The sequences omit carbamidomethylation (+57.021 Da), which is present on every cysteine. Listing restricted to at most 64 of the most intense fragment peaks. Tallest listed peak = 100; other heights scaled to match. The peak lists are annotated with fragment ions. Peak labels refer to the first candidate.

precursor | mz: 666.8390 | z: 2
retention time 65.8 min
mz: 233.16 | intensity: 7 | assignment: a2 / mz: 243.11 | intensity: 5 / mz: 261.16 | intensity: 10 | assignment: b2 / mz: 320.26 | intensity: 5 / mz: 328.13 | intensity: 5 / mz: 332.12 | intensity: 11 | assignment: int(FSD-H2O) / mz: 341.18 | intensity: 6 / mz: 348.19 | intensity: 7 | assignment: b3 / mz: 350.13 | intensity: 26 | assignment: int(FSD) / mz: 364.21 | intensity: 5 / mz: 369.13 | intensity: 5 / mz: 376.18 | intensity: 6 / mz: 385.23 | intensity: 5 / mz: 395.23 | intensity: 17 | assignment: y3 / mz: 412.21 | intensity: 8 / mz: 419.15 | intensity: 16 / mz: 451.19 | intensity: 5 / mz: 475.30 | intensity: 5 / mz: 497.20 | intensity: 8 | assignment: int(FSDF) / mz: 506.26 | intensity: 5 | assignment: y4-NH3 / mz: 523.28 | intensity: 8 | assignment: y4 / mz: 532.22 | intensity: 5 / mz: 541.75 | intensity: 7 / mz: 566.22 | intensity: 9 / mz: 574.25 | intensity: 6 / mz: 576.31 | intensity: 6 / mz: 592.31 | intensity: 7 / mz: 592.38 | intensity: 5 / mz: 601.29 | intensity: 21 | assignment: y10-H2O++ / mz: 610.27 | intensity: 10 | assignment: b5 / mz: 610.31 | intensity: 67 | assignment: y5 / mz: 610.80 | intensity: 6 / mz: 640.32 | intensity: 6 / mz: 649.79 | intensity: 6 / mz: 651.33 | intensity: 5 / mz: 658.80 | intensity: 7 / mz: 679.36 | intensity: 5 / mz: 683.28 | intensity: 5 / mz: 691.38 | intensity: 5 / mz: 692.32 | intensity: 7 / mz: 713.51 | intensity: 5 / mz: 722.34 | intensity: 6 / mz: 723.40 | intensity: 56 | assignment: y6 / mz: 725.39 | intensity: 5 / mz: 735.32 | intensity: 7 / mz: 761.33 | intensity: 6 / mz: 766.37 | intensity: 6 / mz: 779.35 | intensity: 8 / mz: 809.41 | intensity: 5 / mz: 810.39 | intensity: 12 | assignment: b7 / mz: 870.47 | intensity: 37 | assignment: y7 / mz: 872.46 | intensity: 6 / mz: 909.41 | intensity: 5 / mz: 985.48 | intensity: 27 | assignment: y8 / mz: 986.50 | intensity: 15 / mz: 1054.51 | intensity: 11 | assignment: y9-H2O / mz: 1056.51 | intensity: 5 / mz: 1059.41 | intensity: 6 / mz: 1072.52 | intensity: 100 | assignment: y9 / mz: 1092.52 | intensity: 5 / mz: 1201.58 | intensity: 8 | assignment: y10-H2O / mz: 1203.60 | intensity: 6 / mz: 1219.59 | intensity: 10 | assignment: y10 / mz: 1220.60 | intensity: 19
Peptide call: LFSDFLSQTFK, probability 99%
Formula: C64H93N13O18
Calculated monoisotopic mass: 1331.6762 Da
Residues whose order the peaks leave open: T9-K11

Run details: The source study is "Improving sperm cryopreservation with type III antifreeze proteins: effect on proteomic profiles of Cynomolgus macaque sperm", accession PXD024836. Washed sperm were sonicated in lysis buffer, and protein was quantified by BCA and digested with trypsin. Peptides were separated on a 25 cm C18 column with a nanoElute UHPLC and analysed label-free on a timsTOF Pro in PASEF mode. Recorded for this sample: organism: Macaca fascicularis; material: sperm. Digestion: trypsin. Recorded on timsTOF Pro.